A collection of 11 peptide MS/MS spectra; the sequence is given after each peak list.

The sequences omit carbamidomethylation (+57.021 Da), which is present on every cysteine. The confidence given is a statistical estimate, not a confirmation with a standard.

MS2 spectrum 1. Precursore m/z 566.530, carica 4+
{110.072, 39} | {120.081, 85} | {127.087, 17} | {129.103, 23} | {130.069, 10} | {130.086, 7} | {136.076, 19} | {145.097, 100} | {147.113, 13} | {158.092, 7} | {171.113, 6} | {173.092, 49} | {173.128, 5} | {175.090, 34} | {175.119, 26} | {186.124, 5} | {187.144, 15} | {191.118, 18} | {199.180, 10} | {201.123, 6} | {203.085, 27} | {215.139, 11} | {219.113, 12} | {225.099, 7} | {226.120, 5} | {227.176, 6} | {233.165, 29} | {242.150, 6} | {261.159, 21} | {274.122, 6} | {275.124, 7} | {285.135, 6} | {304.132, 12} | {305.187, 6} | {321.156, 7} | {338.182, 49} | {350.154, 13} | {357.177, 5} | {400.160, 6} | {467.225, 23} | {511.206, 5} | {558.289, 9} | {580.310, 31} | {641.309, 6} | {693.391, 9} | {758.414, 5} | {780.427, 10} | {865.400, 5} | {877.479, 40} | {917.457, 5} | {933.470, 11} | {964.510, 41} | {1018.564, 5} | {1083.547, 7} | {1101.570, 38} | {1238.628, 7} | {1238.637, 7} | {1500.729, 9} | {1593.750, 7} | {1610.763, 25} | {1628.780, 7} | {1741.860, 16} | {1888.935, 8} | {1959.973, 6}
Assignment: TAMAFLQDFHHSPSILEYR
Confidence: almost certain
Annotated peaks: immonium H = 110.07; immonium F = 120.08; immonium Y = 136.08; a2+ = 145.10; y1-NH3+ = 158.09; b2+ = 173.09; internal SI-CO = 173.13; internal AM-CO = 175.09; y1+ = 175.12; internal AF-CO = 191.12; internal IL-CO = 199.18; internal SI = 201.12; internal AM = 203.09; internal AF = 219.11; internal HS = 225.10; internal IL = 227.18; internal FL-CO = 233.17; internal LQ = 242.15; internal FL = 261.16; internal AMA = 274.12; internal HH = 275.12; internal FH = 285.14; b3+ = 304.13; y2-NH3+ = 321.16; y2+ = 338.18; internal MAF = 350.15; internal LQD = 357.18; internal DFH = 400.16; y3+ = 467.23; y4+ = 580.31; y5+ = 693.39; y6+ = 780.43; y7+ = 877.48; y8+ = 964.51; y9+ = 1101.57; y10+ = 1238.63; y12+ = 1500.73; y13-H2O+ = 1610.76; y13+ = 1628.78; y14+ = 1741.86; y15+ = 1888.94; y16+ = 1959.97

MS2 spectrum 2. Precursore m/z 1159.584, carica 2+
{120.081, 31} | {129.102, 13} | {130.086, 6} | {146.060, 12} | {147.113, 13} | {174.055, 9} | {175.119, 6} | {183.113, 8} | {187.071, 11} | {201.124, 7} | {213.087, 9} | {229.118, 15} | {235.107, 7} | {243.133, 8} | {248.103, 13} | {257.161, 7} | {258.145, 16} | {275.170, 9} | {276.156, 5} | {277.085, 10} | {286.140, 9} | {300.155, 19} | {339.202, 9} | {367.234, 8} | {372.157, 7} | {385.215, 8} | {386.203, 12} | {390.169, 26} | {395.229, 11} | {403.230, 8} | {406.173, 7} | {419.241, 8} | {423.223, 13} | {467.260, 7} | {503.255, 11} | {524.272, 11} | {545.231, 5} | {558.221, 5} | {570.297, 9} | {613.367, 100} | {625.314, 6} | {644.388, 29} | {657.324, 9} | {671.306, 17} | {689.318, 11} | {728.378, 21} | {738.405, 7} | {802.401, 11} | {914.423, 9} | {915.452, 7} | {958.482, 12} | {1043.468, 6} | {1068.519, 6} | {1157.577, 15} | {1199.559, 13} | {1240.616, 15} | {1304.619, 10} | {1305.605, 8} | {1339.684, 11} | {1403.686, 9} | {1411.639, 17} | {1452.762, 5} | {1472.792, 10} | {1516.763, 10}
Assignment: EGIIEM(+15.99)ILVM(+15.99)AQTEDPLQQK
Confidence: highly likely
Not ruled out: EGILEM(+15.99)ILVM(+15.99)AQTEDPLQQK (less likely)
I/L variants: identical fragment masses.
Annotated peaks for the leading candidate: y1-H2O+ = 129.10; y1-NH3+ = 130.09; y1+ = 147.11; b2+ = 187.07; internal DP = 213.09; internal IE = 243.13; y2-H2O+ = 257.16; y2-NH3+ = 258.15; y2+ = 275.17; internal EM(+15.99) = 277.09; b3+ = 300.16; internal PLQ = 339.20; internal IEM(+15.99)-H2O = 372.16; y3-NH3+ = 386.20; internal IEM(+15.99) = 390.17; b4-H2O+ = 395.23; y3+ = 403.23; internal PLQQ = 467.26; internal IIEM(+15.99) = 503.26; b5-H2O+ = 524.27; y5+ = 613.37; b6-H2O+ = 671.31; b6+ = 689.32; b7-CH4SO+ = 738.41; b7+ = 802.40; y8+ = 958.48; y10+ = 1157.58; y11-CH4SO+ = 1240.62; y11+ = 1304.62; y12-CH4SO+ = 1339.68; y12+ = 1403.69; y13-CH4SO+ = 1452.76; y13+ = 1516.76

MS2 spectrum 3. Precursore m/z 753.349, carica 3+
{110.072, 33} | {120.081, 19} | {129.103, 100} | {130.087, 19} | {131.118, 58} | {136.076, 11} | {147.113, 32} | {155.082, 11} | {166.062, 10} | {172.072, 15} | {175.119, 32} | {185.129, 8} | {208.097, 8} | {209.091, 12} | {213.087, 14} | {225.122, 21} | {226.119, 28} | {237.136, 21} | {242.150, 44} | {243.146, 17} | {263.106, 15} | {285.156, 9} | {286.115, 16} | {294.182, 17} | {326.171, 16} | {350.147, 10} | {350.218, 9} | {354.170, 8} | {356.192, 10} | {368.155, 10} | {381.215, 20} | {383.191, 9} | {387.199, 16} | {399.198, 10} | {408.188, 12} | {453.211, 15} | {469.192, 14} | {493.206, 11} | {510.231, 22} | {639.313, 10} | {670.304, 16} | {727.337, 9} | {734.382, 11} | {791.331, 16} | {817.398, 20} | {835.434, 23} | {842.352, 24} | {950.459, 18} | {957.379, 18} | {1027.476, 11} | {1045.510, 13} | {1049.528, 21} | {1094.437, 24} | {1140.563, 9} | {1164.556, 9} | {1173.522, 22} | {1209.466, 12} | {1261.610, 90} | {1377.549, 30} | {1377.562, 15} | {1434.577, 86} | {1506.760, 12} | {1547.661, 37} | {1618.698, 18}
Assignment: LQNGNLALGPADHDGDSSDSFK
Confidence: almost certain
Annotated peaks: immonium H = 110.07; immonium F = 120.08; y1-H2O+ = 129.10; y1-NH3+ = 130.09; y1+ = 147.11; b2-NH3+ = 225.12; internal GPA = 226.12; b2+ = 242.15; internal GNL = 285.16; internal NGN = 286.12; y2+ = 294.18; b3+ = 356.19; y3+ = 381.22; internal NGNL = 399.20; b5-NH3+ = 510.23; y6+ = 670.30; y8+ = 842.35; y9+ = 957.38; y10+ = 1094.44; y11+ = 1209.47; y13+ = 1377.55; y14+ = 1434.58; y15+ = 1547.66; y16+ = 1618.70

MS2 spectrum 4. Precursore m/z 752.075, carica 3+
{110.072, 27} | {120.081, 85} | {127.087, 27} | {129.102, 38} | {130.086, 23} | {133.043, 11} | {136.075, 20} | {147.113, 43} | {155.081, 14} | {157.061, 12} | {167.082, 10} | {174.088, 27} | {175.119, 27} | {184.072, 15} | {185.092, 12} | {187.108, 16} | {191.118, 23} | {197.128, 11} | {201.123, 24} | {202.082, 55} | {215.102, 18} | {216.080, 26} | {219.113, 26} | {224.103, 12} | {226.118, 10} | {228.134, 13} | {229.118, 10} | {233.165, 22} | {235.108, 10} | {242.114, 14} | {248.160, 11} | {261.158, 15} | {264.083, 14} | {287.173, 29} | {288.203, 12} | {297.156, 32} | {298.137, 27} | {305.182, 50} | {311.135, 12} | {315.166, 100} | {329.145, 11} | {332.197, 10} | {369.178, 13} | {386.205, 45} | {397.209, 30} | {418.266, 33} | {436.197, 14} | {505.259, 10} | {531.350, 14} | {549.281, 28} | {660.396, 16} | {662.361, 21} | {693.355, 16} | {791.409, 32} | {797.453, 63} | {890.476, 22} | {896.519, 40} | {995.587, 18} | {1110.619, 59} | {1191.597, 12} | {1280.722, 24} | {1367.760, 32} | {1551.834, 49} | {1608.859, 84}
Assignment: NSLAFLGPSSGIDVVHEIIGTK
Confidence: almost certain
Annotated peaks: immonium H = 110.07; immonium F = 120.08; internal GP-CO = 127.09; y1-H2O+ = 129.10; y1-NH3+ = 130.09; y1+ = 147.11; internal GP = 155.08; internal PS-H2O = 167.08; a2+ = 174.09; b2-H2O+ = 184.07; internal PS = 185.09; internal DV-CO = 187.11; internal AF-CO = 191.12; y4-NH3++ = 201.12; b2+ = 202.08; internal DV = 215.10; internal AF = 219.11; internal GPS-H2O = 224.10; internal ID = 229.12; internal FL-CO = 233.17; internal GPS = 242.11; y2+ = 248.16; internal FL = 261.16; a3+ = 287.17; b3-H2O+ = 297.16; b3-NH3+ = 298.14; y3+ = 305.18; b3+ = 315.17; internal GPSS = 329.15; internal LAF = 332.20; b4-NH3+ = 369.18; b4+ = 386.21; y4+ = 418.27; y5+ = 531.35; y6+ = 660.40; y7+ = 797.45; y8+ = 896.52; y9+ = 995.59; y10+ = 1110.62; y12+ = 1280.72; y13+ = 1367.76; y15+ = 1551.83; y16+ = 1608.86

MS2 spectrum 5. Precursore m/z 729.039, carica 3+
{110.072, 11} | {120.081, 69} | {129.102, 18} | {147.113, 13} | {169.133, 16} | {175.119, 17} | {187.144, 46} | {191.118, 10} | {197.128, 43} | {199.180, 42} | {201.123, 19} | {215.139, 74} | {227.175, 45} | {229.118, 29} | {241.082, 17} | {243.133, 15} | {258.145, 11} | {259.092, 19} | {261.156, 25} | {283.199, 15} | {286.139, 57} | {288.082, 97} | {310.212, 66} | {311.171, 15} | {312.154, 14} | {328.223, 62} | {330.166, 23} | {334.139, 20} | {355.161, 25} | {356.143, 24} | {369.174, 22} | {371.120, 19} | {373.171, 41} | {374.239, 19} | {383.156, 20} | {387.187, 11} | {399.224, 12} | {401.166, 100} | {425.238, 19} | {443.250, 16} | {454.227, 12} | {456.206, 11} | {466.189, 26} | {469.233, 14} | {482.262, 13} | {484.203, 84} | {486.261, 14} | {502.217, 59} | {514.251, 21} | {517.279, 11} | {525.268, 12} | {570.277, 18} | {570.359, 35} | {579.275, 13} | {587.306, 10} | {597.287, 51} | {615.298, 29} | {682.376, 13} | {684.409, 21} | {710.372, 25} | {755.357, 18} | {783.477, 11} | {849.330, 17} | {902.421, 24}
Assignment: APEQVTEFIEEEVNPVLNK
Confidence: highly likely
Annotated peaks: immonium F = 120.08; y1-H2O+ = 129.10; y1+ = 147.11; y2+ = 261.16; y3+ = 374.24; b5+ = 525.27; y5+ = 570.36; y6+ = 684.41; b7+ = 755.36; y7+ = 783.48; b8+ = 902.42

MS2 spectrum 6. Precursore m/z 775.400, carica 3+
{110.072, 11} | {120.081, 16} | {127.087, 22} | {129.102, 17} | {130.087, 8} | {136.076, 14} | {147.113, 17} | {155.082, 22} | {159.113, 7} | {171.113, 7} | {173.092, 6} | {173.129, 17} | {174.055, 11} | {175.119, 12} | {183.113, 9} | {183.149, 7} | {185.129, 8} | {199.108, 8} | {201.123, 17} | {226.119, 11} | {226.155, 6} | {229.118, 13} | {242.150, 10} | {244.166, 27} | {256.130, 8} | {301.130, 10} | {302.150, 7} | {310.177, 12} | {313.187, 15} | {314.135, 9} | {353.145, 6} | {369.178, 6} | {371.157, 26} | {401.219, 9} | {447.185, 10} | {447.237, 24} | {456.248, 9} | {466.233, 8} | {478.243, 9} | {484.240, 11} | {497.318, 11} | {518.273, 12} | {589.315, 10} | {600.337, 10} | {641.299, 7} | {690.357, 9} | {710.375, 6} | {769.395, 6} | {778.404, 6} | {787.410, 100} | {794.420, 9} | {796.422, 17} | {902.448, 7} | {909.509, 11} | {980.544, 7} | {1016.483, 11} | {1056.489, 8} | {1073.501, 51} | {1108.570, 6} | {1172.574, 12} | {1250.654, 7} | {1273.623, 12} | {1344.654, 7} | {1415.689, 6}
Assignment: GPTDILQALAATVGNDPTAAHYK
Confidence: almost certain
Annotated peaks: immonium H = 110.07; a2+ = 127.09; y1-H2O+ = 129.10; y1-NH3+ = 130.09; immonium Y = 136.08; y1+ = 147.11; b2+ = 155.08; internal PT-CO = 171.11; internal AT = 173.09; internal TV-CO = 173.13; internal TV-H2O = 183.11; internal AL = 185.13; internal PT = 199.11; internal TV = 201.12; internal DI = 229.12; internal LQ = 242.15; b3+ = 256.13; internal HY = 301.13; y2+ = 310.18; internal LQA = 313.19; internal PTD = 314.14; b4-H2O+ = 353.15; b4+ = 371.16; y3+ = 447.24; a5+ = 456.25; b5-H2O+ = 466.23; internal PTAAH = 478.24; b5+ = 484.24; y4+ = 518.27; y5+ = 589.32; y6+ = 690.36; precursor-H2O+++ = 769.40; b8-H2O+ = 778.40; y7+ = 787.41; b8+ = 796.42; y8+ = 902.45; b9+ = 909.51; b10+ = 980.54; y9+ = 1016.48; y10+ = 1073.50; y11+ = 1172.57; y12+ = 1273.62; y13+ = 1344.65; y14+ = 1415.69

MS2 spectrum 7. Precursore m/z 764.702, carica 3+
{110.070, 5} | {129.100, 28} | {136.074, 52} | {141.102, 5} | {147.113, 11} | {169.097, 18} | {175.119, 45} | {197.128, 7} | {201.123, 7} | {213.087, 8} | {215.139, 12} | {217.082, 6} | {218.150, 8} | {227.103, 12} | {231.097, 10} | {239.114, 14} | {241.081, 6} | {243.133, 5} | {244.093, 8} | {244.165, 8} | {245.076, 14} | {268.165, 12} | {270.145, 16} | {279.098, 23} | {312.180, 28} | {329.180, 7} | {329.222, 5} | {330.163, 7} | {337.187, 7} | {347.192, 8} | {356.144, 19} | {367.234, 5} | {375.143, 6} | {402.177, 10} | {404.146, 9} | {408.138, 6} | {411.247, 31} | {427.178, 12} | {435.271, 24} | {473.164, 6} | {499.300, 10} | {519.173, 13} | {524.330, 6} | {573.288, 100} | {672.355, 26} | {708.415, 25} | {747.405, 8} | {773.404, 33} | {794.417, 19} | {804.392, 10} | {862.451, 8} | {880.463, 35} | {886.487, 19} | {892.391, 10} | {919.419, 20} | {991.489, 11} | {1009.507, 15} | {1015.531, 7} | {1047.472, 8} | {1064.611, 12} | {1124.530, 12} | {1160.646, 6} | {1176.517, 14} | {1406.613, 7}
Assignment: KLSESQMDQETEITVPEEAK
Confidence: almost certain
Annotated peaks: y1-H2O+ = 129.10; y1+ = 147.11; y2-NH3+ = 201.12; y2+ = 218.15; y3-H2O+ = 329.18; b3+ = 329.22; y3-NH3+ = 330.16; y3+ = 347.19; internal PEE = 356.14; y5+ = 573.29; y6+ = 672.36; y7+ = 773.40; b7+ = 804.39; y8+ = 886.49; b8+ = 919.42; y9+ = 1015.53; b9+ = 1047.47; b10+ = 1176.52; b12+ = 1406.61

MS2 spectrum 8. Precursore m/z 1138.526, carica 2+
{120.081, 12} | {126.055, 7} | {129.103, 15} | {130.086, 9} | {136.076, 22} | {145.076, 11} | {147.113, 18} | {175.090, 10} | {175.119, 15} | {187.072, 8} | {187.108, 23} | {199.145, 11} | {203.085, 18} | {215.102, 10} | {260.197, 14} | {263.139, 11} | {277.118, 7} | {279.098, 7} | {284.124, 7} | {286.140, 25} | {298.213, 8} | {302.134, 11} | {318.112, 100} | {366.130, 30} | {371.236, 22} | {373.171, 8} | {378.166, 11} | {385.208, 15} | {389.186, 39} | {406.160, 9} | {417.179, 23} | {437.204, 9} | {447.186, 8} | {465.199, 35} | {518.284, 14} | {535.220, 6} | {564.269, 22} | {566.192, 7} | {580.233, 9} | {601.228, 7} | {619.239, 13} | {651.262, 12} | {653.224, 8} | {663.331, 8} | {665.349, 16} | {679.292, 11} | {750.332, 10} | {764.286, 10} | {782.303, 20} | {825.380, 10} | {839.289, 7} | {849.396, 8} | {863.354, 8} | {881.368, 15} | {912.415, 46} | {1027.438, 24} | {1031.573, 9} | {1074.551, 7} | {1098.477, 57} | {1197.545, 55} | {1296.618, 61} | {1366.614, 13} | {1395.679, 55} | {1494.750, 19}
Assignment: MADVSDYVVVVADSCFEEIK
Confidence: almost certain
Annotated peaks: immonium F = 120.08; y1-H2O+ = 129.10; y1-NH3+ = 130.09; immonium Y = 136.08; y1+ = 147.11; a2+ = 175.09; internal AD = 187.07; internal VS = 187.11; internal VV = 199.15; b2+ = 203.09; internal DV = 215.10; y2+ = 260.20; internal YV = 263.14; internal FE = 277.12; internal DY = 279.10; internal DVS-H2O = 284.12; internal ADV = 286.14; internal VVV = 298.21; internal DVS = 302.13; b3+ = 318.11; internal SDY = 366.13; internal ADVS = 373.17; internal DYV = 378.17; internal VVAD = 385.21; a4+ = 389.19; internal FEE = 406.16; b4+ = 417.18; internal VSDY = 465.20; y4+ = 518.28; internal CFEE = 566.19; b6-H2O+ = 601.23; b6+ = 619.24; y5+ = 665.35; b7-H2O+ = 764.29; b7+ = 782.30; y6+ = 825.38; b8-H2O+ = 863.35; b8+ = 881.37; y7+ = 912.42; y8+ = 1027.44; y9+ = 1098.48; y10+ = 1197.55; y11+ = 1296.62; y12+ = 1395.68; y13+ = 1494.75

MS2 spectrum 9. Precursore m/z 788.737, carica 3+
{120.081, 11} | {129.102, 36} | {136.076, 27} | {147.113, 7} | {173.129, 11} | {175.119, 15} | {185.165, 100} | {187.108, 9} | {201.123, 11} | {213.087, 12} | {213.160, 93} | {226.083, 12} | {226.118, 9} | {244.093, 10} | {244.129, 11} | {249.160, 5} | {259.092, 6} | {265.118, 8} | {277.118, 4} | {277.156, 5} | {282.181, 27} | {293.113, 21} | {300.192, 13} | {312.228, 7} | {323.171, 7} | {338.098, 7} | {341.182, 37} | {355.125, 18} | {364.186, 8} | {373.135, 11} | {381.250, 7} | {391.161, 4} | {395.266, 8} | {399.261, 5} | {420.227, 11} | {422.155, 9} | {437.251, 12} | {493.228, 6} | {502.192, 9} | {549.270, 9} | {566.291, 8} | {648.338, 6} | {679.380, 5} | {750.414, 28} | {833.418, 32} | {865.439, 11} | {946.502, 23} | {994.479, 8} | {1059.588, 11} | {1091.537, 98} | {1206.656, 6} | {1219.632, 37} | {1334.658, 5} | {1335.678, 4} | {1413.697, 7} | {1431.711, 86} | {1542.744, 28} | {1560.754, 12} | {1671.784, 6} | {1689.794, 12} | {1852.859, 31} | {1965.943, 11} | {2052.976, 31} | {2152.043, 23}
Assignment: VLVSLYEEPDKPEDALEYVR
Confidence: almost certain
Annotated peaks: immonium Y = 136.08; internal SL-CO = 173.13; y1+ = 175.12; a2+ = 185.17; internal VS = 187.11; internal SL = 201.12; internal PD = 213.09; b2+ = 213.16; internal DK = 244.13; internal LY-CO = 249.16; internal EE = 259.09; internal YE-CO = 265.12; internal LY = 277.16; internal LVS-H2O = 282.18; internal YE = 293.11; internal LVS = 300.19; b3+ = 312.23; internal PDK = 341.18; internal SLY = 364.19; b4-H2O+ = 381.25; b4+ = 399.26; y3-NH3+ = 420.23; internal YEE = 422.16; y3+ = 437.25; internal SLYE = 493.23; y4-NH3+ = 549.27; y4+ = 566.29; y5+ = 679.38; y6+ = 750.41; y7+ = 865.44; y8+ = 994.48; y9+ = 1091.54; y10+ = 1219.63; y11+ = 1334.66; y12-H2O+ = 1413.70; y12+ = 1431.71; y13-H2O+ = 1542.74; y13+ = 1560.75; y14-H2O+ = 1671.78; y14+ = 1689.79; y15+ = 1852.86; y16+ = 1965.94; y17+ = 2052.98; y18+ = 2152.04

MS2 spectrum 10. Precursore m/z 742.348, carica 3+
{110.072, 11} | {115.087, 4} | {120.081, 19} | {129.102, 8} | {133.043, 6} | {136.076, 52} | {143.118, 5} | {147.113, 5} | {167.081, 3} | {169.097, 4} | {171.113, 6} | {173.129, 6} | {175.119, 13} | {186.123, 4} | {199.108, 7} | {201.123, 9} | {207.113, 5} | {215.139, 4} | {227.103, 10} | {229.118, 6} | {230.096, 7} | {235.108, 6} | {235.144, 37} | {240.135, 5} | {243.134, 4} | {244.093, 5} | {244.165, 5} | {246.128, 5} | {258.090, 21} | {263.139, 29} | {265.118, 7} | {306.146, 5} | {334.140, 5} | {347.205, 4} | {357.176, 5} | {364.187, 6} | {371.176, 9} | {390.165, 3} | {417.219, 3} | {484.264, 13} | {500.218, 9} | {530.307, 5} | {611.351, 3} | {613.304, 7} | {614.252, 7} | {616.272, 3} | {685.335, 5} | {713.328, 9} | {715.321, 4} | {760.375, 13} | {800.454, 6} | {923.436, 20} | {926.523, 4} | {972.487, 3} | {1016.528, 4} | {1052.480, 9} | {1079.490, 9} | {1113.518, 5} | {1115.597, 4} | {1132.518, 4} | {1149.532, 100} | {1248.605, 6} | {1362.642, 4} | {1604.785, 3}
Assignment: VYTPCLENVPEYFEHTAR
Confidence: almost certain
Annotated peaks: immonium H = 110.07; immonium F = 120.08; immonium C(cam) = 133.04; immonium Y = 136.08; internal TP-CO = 171.11; y1+ = 175.12; internal TP = 199.11; internal LE-CO = 215.14; internal PE = 227.10; internal PC-CO = 230.10; a2+ = 235.14; internal LE = 243.13; internal EN = 244.09; internal PC = 258.09; b2+ = 263.14; internal YT = 265.12; y3+ = 347.21; internal LEN = 357.18; b3+ = 364.19; internal PCL = 371.18; internal PEY = 390.17; y4+ = 484.26; internal PCLE = 500.22; y5+ = 613.30; internal PCLENV = 713.33; y6+ = 760.38; y7+ = 923.44; y8+ = 1052.48; y9-NH3+ = 1132.52; y9+ = 1149.53; y10+ = 1248.61; y11+ = 1362.64; y13+ = 1604.79

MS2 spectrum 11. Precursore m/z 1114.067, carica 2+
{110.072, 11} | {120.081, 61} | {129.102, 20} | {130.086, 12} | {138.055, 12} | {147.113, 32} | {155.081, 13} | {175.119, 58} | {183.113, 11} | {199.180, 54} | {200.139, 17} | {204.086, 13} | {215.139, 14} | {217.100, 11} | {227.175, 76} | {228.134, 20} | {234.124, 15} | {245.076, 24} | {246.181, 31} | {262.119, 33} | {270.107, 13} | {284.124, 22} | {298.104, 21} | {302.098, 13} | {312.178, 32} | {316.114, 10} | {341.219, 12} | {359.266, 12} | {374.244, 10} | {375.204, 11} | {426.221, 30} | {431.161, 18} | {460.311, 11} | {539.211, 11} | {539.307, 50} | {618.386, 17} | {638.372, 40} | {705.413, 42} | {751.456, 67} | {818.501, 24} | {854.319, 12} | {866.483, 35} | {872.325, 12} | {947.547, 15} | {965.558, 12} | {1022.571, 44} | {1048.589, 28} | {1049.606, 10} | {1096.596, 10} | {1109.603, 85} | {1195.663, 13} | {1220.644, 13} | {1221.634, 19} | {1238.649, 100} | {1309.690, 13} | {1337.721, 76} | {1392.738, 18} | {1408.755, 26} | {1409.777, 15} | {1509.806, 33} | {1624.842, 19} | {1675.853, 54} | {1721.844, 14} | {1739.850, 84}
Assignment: LLFNPGEM(+15.99)NFTEISGTTIVK
Confidence: almost certain
Annotated peaks: immonium F = 120.08; y1-H2O+ = 129.10; y1-NH3+ = 130.09; y1+ = 147.11; a2+ = 199.18; b2+ = 227.18; y2+ = 246.18; internal PGE = 284.12; y3+ = 359.27; b3+ = 374.24; internal LFN = 375.20; internal PGEM(+15.99) = 431.16; y4+ = 460.31; y6+ = 618.39; y7+ = 705.41; y8+ = 818.50; y9+ = 947.55; y10+ = 1048.59; y11+ = 1195.66; y12+ = 1309.69; y13-CH4SO+ = 1392.74; y16-CH4SO+ = 1675.85; y16-H2O+ = 1721.84; y16+ = 1739.85

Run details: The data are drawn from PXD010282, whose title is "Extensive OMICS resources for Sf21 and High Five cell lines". Species in the dataset: Spodoptera frugiperda and Trichoplusia ni. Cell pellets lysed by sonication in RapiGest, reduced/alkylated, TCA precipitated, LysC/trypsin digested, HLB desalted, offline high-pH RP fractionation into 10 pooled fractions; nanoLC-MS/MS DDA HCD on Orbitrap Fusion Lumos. The proteins were cleaved with trypsin. Multiply charged fragments may be listed at their singly charged m/z, since the data were charge-deconvoluted.